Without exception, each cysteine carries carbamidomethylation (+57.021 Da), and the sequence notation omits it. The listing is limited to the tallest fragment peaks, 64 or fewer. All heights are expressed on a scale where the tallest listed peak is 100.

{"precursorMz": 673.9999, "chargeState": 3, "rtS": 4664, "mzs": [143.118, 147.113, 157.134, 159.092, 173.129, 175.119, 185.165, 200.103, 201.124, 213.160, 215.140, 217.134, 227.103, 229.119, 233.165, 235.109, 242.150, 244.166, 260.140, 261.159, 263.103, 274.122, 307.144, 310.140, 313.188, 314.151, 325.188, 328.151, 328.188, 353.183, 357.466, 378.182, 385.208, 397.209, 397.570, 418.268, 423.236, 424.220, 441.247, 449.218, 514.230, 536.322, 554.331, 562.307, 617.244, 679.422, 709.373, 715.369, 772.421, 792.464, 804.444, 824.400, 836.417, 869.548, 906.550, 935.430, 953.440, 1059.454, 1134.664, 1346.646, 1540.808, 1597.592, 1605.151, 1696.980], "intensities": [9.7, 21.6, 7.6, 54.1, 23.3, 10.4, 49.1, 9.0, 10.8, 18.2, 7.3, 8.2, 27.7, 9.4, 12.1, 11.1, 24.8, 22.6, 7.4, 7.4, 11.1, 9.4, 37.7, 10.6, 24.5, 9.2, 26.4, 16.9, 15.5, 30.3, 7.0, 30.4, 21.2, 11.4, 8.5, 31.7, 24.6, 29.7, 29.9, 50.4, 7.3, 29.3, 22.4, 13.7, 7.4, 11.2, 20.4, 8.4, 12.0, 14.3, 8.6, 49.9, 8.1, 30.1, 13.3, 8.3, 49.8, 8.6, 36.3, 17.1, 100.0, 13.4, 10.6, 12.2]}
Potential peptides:
1. QAGIAIPETWEDFLAACK, probability 0.99
PTMs: only the fixed ones; Formula: C91H138N22O28S; Calculated monoisotopic mass: 2018.9772 Da; Matched intensity: 46%; Source protein: Probable sugar-binding periplasmic protein (FUT82_15225, A0A0B7GUY2); Position in protein: 155-172; Order not fixed by the main ion series: Q1-A2, G3-A5, P7-W10
Labelled peaks: 159.092 (imm. W), 449.218 (y4), 824.400 (y7), 953.440 (y8), 307.144 (y2), 378.182 (y3), 353.183 (b4-NH3), 441.247 (b5), 424.220 (b5-NH3), 536.322 (b6-H2O), 242.150 (int(AGI)), 423.236 (b5-H2O), 313.188 (int(AGIA)), 554.331 (b6), 147.113 (y1), 709.373 (y6), 328.151 (int(PET)), 562.307 (y5), 310.140 (int(PET-H2O)), 200.103 (b2), 935.430 (y8-H2O), 514.230 (int(PETW))

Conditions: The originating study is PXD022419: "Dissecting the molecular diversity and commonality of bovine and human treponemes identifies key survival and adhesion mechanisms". Experimental condition: organism: Treponema phagedenis; material: cell pellet. Digestion of the proteins employed trypsin. The instrument in this experiment was Q Exactive.